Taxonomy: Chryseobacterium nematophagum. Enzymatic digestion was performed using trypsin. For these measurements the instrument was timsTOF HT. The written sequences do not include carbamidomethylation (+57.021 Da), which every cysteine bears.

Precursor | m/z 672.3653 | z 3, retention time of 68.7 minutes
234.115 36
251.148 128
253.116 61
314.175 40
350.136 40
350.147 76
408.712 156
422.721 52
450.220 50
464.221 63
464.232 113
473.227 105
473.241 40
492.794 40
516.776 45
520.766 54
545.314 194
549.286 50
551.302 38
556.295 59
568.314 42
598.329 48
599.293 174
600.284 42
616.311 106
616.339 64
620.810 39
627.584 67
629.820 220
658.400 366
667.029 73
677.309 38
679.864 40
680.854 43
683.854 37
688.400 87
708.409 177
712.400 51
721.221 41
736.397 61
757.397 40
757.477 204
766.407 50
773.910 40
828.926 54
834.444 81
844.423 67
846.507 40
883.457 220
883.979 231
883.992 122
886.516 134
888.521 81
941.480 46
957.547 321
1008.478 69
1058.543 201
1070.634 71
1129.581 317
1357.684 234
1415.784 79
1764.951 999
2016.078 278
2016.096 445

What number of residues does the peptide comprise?
Peptide length = 17 residues.

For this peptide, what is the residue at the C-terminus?
Arginine (R)

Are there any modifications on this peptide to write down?
No.

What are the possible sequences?
IHPDHPFTIAEVIWALR, probability 0.99

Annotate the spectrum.
y4 545.314, y5 658.400, y6 757.477, y7 886.516, y8 957.547, y9 1070.634, y12 1415.784, y12²⁺ 708.409, y14²⁺ 834.444, y15 1764.951, b2 251.148, b5 600.284, b7 844.423, b8²⁺ 473.227, b9 1058.543, b10 1129.581, b11²⁺ 629.820, b12 1357.684, b14²⁺ 828.926, b8-H2O²⁺ 464.232, b9-H2O²⁺ 520.766, b10-H2O²⁺ 556.295, b11-H2O²⁺ 620.810, HPD internal 350.147

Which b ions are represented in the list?
b2, b5, b7, b8, b9, b10, b11, b12 and b14.